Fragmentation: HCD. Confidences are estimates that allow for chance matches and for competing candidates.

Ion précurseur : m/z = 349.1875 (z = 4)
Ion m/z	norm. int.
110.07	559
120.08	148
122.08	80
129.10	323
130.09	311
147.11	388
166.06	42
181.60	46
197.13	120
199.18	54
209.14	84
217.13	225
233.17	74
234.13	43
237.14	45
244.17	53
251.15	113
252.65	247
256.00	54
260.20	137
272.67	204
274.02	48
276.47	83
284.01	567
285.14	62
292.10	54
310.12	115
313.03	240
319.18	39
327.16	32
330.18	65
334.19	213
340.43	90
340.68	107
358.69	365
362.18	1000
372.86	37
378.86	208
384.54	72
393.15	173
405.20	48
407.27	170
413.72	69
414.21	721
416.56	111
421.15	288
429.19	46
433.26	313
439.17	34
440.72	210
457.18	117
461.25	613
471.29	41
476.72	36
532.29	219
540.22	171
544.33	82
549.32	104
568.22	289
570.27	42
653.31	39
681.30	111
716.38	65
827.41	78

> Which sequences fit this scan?
ELHVAQGDHFIK, probability 99%

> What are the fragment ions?
m/z 362.18: b3-H2O
m/z 414.21: y7-NH3²⁺
m/z 461.25: b4-H2O
m/z 110.07: H immonium
m/z 147.11: y1
m/z 358.69: y6²⁺
m/z 129.10: y1-H2O
m/z 130.09: y1-NH3
m/z 532.29: b5-H2O
m/z 272.67: y4²⁺
m/z 407.27: y3
m/z 120.08: F immonium
m/z 260.20: y2
m/z 457.18: int GDHF
m/z 310.12: int GDH
m/z 251.15: int LH
m/z 209.14: int HV-CO
m/z 544.33: y4
m/z 827.41: y7-NH3
m/z 384.54: y10³⁺
m/z 413.72: y7-H2O²⁺
m/z 716.38: y6
m/z 330.18: y5²⁺
m/z 285.14: int HF
m/z 181.60: b3-H2O²⁺
m/z 237.14: int HV

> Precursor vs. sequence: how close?
The m/z should be 349.1860 in theory, so the error is +4.2 ppm.

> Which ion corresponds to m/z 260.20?
m/z: 260.20 | Ion: y2 | Description: the last 2 residues (IK), charge 1+

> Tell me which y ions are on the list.
y1, y2, y3, y4, y5, y6 and y10.

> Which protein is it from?
Thioredoxin domain-containing protein 5 (TXNDC5, Q8NBS9), residues 200 to 211.